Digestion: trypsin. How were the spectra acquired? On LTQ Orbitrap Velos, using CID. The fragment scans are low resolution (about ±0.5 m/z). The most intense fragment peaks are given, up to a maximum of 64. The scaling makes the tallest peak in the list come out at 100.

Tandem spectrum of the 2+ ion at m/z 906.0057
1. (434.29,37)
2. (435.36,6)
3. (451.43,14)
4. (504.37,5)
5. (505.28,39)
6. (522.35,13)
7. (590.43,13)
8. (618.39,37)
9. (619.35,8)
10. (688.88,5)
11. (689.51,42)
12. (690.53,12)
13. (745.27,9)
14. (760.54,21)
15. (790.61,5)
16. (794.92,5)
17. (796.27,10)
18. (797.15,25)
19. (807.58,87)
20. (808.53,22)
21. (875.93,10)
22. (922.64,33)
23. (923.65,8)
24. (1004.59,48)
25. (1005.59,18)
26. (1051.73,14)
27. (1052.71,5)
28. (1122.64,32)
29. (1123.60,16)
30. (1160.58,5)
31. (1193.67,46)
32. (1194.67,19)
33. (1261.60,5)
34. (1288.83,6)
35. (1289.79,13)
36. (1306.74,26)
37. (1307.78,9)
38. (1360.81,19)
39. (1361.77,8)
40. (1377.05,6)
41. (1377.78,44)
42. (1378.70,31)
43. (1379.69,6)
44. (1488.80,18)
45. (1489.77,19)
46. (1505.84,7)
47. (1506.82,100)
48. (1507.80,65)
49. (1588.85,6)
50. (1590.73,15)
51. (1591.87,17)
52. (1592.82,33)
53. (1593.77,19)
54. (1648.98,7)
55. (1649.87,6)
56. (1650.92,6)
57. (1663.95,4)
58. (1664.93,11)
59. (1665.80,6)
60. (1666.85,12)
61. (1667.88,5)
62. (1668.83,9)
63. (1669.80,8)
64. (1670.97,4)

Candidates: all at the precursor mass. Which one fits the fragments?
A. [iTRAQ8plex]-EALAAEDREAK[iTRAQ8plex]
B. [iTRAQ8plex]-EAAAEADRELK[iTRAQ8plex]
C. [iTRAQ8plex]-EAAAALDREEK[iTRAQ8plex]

Answer: A, [iTRAQ8plex]-EALAAEDREAK[iTRAQ8plex]. Match counts for b and y ions: 18 for A, 8 for B and 8 for C.

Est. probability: 0.99
Peak identities: y_1 at 451.43, y_2 at 522.35, y_4 at 807.58, y_5 at 922.64, y_6 at 1051.73, y_7 at 1122.64, y_8 at 1193.67, y_9 at 1306.74, y_10 at 1377.78, b_1 at 434.29, b_2 at 505.28, b_3 at 618.39, b_5 at 760.54, b_7 at 1004.59, b_8 at 1160.58, y_2-H2O at 504.37, y_4-NH3 at 790.61, y_9-H2O at 1288.83, a_3 at 590.43, b_4 or y_10²⁺ at 689.51, b_9 or y_9-NH3 at 1289.79, b_10 or y_10-NH3 at 1360.81, b_1 13C at 435.36, b_3 13C at 619.35, y_4 13C at 808.53, y_5 13C at 923.65, b_7 13C at 1005.59, y_6 13C at 1052.71, y_7 13C at 1123.60, y_8 13C at 1194.67, y_9 13C at 1307.78, y_10 13C at 1378.70